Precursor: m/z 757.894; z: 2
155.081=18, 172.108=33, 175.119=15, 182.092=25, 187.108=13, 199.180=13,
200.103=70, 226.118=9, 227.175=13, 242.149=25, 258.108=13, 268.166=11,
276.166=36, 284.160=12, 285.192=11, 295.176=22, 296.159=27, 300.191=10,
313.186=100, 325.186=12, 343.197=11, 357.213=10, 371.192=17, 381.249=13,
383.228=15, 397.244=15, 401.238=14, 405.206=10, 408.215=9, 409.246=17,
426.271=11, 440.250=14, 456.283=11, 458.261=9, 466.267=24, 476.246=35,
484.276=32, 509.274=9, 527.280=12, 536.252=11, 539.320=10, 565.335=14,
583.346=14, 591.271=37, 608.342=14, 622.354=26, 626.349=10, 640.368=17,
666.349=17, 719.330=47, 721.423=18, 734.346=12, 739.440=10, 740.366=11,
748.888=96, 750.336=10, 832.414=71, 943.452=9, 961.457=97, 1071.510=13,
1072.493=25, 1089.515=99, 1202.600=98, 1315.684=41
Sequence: QAILQELQDAETR
Certainty: secure, 99%
Molecular formula: C63H107N19O24
Monoisotopic mass: 1513.7736 Da
Explained intensity: 74%
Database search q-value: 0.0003
Precursor neutral mass: 1513.773 Da
Stretches of unproven order: Q1-A2
What each peak is: y(1) 175.119; y(2) 276.166; y(3) 405.206; y(4) 476.246; y(5) 591.271; y(6) 719.330; y(7) 832.414; y(8) 961.457; y(9) 1089.515; y(10) 1202.600; y(11) 1315.684; b(2) 200.103; b(3) 313.186; b(4) 426.271; y(8)-H2O 943.452; y(9)-H2O 1071.510; y(9)-NH3 1072.493; y(9)-H2O²⁺ 536.252; b(2)-H2O 182.092; b(3)-H2O 295.176; b(3)-NH3 296.159; b(4)-NH3 409.246; b(6)-NH3 666.349; a(2) 172.108; a(3) 285.192; precursor-H2O²⁺ 748.888; internal-IL-CO 199.180; internal-IL 227.175; internal-LQ 242.149; internal-QE 258.108; internal-LQE 371.192; internal-ILQE 484.276

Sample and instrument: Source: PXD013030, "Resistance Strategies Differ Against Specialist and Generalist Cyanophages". The sample: organism: Synechococcus; treatment: cyanophage infection. Proteins were cut into peptides with trypsin. The fragmentation method was HCD, and the measurements were made on Q Exactive.